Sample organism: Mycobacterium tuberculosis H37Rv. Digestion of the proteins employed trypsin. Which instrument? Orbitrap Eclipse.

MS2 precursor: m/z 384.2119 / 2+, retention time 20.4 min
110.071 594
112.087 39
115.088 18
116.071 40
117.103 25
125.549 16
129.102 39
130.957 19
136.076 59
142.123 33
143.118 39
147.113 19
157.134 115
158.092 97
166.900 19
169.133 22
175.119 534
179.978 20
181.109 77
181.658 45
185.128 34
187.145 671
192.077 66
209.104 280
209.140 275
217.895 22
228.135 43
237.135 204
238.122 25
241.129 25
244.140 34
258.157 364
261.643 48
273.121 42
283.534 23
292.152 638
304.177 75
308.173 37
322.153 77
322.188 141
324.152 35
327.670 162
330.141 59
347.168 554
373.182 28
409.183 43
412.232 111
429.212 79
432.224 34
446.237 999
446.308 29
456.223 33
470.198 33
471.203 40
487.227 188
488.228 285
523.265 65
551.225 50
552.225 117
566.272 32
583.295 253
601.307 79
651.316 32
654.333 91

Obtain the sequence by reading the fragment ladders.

Precursor: m/z 384.2119; charge: 2+; neutral mass: 766.409 Da.

The y series goes from the C-terminus, and its starting value is water plus a proton (19.018):
y1 175.119: +156.101 = R
y3 347.168: +172.049 = a gap (could be D + G, in either order)
y4 446.237: +99.069 = V
y5 583.295: +137.058 = H
y6 654.333: +71.038 = A
Gap from the last y ion to MH+: 113.08 = L/I

b ions in order from the N-terminus, measured from a proton (1.007):
b2 185.128: +184.121 = a gap (could be A + L/I, in either order)
b3 322.188: +137.060 = H

Partial sequence: LAHV{172.049}R. Each L may be isoleucine.

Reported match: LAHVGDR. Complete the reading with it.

172.049: GD, 172.048 by calculation
Peptide mass: 766.409 Da (calculated).

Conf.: 98%
Fragment annotation: 110.071 imm H, 112.087 imm R-NH3, 157.134 a2, 158.092 y1-NH3, 175.119 y1, 181.109 internal AH-CO, 185.128 b2, 209.104 internal AH, 209.140 internal HV-CO, 237.135 internal HV, 273.121 y2-NH3, 292.152 y5²⁺, 304.177 b3-H2O, 308.173 internal AHV, 322.188 b3, 327.670 y6²⁺, 330.141 y3-NH3, 347.168 y3, 409.183 internal HVGD, 429.212 y4-NH3, 446.237 y4, 566.272 y5-NH3, 583.295 y5, 654.333 y6